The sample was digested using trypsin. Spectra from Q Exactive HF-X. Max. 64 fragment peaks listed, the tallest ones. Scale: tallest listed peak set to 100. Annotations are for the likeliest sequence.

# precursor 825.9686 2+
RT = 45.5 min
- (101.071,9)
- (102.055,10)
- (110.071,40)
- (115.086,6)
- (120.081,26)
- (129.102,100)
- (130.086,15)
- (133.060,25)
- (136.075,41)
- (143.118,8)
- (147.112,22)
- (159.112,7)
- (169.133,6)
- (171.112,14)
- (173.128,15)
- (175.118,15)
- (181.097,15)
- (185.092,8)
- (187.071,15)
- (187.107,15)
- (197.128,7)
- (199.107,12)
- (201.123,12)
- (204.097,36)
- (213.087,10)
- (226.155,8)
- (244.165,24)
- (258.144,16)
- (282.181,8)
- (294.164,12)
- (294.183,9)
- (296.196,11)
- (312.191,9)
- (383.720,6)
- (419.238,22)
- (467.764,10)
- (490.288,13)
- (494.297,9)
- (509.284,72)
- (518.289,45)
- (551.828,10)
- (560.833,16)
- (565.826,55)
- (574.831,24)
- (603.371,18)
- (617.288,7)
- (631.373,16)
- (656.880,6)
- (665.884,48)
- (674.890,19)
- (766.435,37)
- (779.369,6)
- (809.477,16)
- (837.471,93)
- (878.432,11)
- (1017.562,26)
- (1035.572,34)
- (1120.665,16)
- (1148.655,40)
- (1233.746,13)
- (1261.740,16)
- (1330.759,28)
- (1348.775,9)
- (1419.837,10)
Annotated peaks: y1 +N = 133.060, y2 +A = 204.097, b2 +RH = 294.164, b4 +PV = 490.288, b5 +L = 603.371, b6 +Y = 766.435, b7 +A = 837.471, b7++ = 419.238, b8++ +P = 467.764, b9 +T = 1035.572, b9++ = 518.289, b10 +I = 1148.655, b10++ = 574.831, b11 +L = 1261.740, b11++ = 631.373, b12 +S = 1348.775, b12++ = 674.890, y2-NH3 = 187.071, b9-H2O = 1017.562, b9-H2O++ = 509.284, b10-H2O++ = 565.826, b12-H2O = 1330.759, b12-H2O++ = 665.884, a7 = 809.477, a10 = 1120.665, a11 = 1233.746, internal VA-CO = 143.118, internal SV-CO = 159.112, internal PV-CO = 169.133, internal VA = 171.112, internal LS-CO = 173.128, internal PT-H2O = 181.097, internal SV = 187.107, internal PV = 197.128, internal PT = 199.107, internal LS = 201.123, internal SVA = 258.144, internal PTI-H2O = 294.183, internal PTI = 312.191, immonium H = 110.071, immonium Y = 136.075
Top candidate: RHPVLYAPTILSVAN (prob. 0.99)
Monoisotopic mass: 1649.9253 Da | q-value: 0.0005 | Peptide ends: one end was not made by the enzyme